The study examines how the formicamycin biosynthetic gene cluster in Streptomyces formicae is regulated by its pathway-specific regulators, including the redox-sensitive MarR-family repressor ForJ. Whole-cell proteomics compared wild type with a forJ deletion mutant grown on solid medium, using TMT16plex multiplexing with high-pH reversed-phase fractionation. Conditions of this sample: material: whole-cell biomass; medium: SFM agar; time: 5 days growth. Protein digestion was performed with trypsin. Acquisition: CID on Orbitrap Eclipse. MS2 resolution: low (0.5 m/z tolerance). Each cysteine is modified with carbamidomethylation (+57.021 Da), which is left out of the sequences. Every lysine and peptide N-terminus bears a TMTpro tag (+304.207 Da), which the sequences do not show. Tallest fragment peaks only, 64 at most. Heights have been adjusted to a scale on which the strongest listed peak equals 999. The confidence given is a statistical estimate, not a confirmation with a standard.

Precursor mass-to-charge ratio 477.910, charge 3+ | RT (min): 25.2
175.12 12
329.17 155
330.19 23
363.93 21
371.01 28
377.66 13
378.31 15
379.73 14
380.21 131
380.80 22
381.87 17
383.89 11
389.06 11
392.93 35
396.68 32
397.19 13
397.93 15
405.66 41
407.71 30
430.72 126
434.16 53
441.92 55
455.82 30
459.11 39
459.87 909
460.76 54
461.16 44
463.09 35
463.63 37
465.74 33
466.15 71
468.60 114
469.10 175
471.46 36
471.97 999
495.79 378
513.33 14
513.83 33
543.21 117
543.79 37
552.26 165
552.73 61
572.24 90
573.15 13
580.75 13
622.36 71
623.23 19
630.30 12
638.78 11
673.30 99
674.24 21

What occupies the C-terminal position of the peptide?
Arginine (R)

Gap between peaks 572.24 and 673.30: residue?
With a residue mass of 101.05, threonine (T) matches the gap of 101.06.

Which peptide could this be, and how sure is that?
TSEHTGADGPR
Certainty: 99%

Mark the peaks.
{"329.17": "y3", "572.24": "y6", "673.30": "y7", "405.66": "y8(2+)", "513.83": "y10(2+)", "622.36": "b3", "380.21": "b4(2+)", "430.72": "b5(2+)", "552.26": "b8(2+)", "543.21": "b8-H2O(2+)", "471.97": "p-H2O(3+)", "573.15": "y6 13C", "623.23": "b3 13C", "674.24": "y7 13C"}

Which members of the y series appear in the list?
y3, y6, y7, y8 and y10.